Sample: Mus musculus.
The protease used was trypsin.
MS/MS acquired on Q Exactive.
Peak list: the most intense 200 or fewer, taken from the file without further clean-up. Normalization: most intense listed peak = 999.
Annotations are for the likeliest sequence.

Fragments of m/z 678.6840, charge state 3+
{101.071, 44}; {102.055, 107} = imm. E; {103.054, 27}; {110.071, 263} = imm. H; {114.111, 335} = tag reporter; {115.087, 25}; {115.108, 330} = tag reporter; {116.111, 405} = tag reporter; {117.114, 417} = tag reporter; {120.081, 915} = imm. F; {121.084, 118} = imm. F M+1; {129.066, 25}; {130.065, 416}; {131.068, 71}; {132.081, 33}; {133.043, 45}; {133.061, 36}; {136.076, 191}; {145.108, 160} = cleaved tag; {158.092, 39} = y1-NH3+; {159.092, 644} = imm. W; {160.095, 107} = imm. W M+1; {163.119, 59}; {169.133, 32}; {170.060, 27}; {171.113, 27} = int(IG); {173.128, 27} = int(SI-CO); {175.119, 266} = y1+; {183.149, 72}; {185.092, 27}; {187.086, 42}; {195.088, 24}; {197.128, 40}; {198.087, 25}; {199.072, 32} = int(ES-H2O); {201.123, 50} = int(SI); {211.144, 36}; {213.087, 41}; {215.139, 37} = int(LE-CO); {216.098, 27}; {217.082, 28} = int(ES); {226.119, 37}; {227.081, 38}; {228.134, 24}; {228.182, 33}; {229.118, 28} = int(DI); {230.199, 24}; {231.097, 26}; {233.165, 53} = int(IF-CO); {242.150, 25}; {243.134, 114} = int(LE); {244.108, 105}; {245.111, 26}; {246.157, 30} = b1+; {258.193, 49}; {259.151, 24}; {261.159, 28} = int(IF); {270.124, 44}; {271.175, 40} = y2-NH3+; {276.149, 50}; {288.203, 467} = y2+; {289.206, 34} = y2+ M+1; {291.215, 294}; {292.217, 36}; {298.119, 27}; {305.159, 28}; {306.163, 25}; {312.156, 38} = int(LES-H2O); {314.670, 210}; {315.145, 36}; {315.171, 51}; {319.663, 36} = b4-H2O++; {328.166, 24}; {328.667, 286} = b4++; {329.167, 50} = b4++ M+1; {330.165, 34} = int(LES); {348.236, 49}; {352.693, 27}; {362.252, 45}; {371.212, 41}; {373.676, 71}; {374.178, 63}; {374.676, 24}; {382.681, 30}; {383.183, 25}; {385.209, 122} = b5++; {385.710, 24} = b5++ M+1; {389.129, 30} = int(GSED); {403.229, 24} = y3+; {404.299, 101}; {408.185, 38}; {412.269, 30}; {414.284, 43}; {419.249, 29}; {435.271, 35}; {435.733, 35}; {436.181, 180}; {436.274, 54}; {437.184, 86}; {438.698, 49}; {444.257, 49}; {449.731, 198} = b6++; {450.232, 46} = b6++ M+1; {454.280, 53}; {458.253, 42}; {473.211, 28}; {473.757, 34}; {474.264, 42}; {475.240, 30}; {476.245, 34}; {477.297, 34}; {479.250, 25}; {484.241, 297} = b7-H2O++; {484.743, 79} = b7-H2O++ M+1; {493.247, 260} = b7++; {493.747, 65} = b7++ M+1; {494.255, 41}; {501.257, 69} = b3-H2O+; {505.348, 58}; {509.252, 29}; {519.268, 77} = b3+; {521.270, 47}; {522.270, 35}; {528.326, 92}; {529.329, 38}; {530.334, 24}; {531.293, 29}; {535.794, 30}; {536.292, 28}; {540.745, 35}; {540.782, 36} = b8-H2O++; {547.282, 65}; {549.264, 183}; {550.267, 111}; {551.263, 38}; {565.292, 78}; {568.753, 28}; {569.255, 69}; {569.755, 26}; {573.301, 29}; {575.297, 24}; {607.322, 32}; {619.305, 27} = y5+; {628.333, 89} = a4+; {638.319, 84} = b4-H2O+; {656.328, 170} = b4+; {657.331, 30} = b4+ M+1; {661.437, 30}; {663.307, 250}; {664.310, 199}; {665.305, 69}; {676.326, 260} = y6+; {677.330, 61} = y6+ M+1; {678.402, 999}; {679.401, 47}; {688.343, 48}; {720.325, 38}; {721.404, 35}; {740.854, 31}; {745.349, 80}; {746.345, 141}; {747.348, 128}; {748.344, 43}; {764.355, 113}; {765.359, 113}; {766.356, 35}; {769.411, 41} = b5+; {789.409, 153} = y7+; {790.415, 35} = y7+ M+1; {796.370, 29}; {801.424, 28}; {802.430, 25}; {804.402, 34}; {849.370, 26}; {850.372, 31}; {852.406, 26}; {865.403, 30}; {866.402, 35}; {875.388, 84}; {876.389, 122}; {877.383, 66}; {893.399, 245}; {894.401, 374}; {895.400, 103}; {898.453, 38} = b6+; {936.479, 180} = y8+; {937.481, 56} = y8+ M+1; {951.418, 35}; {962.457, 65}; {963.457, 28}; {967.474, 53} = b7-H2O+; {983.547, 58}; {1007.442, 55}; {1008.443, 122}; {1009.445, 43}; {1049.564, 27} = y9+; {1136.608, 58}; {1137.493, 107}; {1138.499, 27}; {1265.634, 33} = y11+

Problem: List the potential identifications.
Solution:
  [+144.1021]-TWSHLESIFIGSEDIR: 99%

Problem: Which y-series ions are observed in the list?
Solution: y1, y2, y3, y5, y6, y7, y8, y9 and y11.

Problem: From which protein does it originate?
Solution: Dynein axonemal heavy chain 17 (Dnah17, Q69Z23), residues 1488 to 1503 (not unique: other genes encoding it, 1).

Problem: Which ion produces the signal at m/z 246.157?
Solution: That's b1+ at m/z 246.157, in other words the first residue (T), charge 1+.